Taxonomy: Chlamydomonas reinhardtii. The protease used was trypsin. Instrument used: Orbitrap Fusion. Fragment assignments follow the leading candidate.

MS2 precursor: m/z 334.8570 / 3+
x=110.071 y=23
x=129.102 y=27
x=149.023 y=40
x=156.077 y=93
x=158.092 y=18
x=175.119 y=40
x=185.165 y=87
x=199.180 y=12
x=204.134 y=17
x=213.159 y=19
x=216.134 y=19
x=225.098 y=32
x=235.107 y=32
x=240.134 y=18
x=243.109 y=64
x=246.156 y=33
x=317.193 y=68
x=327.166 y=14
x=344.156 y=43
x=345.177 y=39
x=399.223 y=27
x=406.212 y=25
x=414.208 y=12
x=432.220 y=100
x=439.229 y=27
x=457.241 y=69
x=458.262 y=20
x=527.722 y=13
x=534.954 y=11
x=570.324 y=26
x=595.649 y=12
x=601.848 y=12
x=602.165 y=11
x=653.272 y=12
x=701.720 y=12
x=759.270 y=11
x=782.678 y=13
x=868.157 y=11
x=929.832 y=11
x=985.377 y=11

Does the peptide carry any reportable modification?
Modifications to report: none.

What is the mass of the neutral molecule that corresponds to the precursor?
It is 1001.549 Da, since (m/z − 1.00728) × 3 gives that value.

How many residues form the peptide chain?
Its length is 9 residues.

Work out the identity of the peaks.
158.092: y1-NH3
175.119: y1
216.134: b2
246.156: y2
317.193: y3
327.166: b3-H2O
345.177: b3
406.212: b8-NH3++
414.208: y4-H2O
432.220: y4
458.262: b4

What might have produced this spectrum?
SKEILDAAR
Match confidence: confident, 99%